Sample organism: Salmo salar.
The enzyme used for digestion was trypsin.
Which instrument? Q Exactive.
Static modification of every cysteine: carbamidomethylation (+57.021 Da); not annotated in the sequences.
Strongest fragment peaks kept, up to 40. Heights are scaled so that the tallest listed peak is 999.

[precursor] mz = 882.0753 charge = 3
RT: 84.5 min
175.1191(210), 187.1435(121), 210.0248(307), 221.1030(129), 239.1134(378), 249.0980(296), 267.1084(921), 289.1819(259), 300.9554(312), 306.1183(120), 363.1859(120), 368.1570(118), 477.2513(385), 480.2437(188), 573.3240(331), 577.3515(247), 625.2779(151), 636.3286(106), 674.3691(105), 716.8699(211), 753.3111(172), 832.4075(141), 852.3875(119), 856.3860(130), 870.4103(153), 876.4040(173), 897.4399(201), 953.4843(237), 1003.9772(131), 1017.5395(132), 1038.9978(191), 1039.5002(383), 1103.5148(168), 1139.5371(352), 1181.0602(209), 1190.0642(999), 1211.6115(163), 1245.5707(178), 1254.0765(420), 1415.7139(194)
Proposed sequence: HETAEANVECAPGPLDNFDVFRR
Confidence: 0.99
Next best: none in contention
Chemical formula: C113H170N34O38S
Calculated mass: 2643.2136 Da
Mass error: -3.6 ppm
Intensity explained: 60%
Cleavages seen: 12 of 22
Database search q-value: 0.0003
From protein: Kininogen (LOC106584303, A0A1S3PBB7)
Residues: 245-267
Order not fixed by the main ion series: A6-N7, C10-A11, P12-D16, N17-D19, V20-R22
Ion assignments:
y1 175.12
a2 239.11
b2-H2O 249.10
b2 267.11
y4++ 289.18
b3 368.16
y7++ 477.25
internal PGPLD 480.24
y4 577.35
y5-H2O 674.37
y12++ 716.87
b7 753.31
y14++ 832.41
b8 852.39
precursor-NH3+++ 876.40
y7 953.48
y18++ 1039.00
y18++ isotope 1039.50
y19++ 1103.51
y21-NH3++ 1181.06
y22-NH3++ 1245.57
y22++ 1254.08
y12-NH3 1415.71